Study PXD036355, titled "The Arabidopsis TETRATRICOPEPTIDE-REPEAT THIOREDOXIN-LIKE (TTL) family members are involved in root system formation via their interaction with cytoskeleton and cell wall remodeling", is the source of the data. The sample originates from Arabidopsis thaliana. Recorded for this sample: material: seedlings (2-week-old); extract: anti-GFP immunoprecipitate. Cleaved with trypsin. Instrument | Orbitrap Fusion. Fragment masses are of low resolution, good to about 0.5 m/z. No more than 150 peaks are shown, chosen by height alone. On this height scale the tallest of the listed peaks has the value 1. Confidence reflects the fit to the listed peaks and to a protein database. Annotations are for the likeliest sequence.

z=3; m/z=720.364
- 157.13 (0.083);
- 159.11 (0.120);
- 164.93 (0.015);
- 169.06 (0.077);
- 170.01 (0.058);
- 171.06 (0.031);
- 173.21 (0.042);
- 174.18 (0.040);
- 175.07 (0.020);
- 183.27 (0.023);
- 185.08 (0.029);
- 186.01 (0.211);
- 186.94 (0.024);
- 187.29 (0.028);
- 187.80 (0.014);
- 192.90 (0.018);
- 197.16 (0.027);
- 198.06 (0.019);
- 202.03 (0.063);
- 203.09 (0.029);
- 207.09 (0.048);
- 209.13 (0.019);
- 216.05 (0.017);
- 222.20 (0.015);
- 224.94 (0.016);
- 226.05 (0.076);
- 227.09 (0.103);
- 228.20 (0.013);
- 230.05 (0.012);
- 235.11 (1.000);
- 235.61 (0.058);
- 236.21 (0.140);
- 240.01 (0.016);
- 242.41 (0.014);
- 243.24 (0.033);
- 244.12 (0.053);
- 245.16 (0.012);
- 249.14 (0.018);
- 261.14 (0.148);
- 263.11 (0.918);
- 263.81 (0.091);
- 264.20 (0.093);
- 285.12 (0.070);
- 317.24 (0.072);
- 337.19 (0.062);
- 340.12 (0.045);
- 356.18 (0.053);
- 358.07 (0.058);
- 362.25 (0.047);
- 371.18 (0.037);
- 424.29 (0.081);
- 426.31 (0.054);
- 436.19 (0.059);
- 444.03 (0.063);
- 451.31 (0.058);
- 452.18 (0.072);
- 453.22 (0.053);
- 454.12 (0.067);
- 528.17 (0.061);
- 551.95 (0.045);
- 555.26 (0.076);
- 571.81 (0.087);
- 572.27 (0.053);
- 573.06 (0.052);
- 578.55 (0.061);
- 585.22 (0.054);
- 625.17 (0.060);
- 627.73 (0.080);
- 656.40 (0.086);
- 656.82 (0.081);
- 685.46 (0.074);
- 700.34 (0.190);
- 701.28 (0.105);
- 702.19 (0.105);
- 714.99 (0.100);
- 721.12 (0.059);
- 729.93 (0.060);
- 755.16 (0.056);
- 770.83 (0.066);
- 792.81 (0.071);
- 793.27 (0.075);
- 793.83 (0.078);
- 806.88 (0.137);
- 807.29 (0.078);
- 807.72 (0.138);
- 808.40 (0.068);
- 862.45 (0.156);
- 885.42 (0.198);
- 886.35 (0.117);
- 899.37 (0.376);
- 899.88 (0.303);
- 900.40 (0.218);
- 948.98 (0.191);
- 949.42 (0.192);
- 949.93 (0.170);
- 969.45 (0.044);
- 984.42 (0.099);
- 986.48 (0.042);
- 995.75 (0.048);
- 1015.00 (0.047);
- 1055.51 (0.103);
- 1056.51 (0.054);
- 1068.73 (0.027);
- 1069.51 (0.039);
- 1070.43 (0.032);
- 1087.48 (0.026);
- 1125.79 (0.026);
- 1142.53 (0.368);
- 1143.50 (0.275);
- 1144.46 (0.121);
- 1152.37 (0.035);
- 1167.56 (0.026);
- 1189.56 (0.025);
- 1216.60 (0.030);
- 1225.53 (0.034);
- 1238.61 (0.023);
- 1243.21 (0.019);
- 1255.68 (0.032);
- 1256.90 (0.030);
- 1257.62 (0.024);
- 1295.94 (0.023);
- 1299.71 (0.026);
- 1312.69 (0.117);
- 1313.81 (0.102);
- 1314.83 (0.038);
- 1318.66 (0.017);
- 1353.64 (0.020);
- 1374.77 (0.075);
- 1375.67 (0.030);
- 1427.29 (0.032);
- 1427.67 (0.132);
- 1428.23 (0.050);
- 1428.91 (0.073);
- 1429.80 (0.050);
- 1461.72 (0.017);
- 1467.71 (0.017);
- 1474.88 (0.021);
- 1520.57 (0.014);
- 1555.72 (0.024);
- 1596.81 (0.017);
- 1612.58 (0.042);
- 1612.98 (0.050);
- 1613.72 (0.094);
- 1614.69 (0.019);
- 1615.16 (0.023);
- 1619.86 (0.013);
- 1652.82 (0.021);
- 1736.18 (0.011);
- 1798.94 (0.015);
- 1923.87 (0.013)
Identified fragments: y2 (261.14), y3 (424.29), y5 (700.34), y6 (885.42), y7 (984.42), y8 (1055.51), y9 (1142.53), y9++ (571.81), y10 (1255.68), y11 (1312.69), y11++ (656.82), y12 (1427.67), y13 (1555.72), y14++ (806.88), y16++ (899.37), y17++ (949.42), b2 (263.11), b3 (362.25), y2-NH3 (244.12), y10-NH3 (1238.61), b11-NH3 (1087.48), b13-NH3 (1257.62), a2 (235.11), y5 isotope (701.28), y6 isotope (886.35), y8 isotope (1056.51), y9 isotope (1143.50), y11 isotope (1313.81)
Plausible peptides:
  VYVGQGQDGISAVK[+57.0215]FEYNK - 90%
Monoisotopic mass: 2158.0695 Da; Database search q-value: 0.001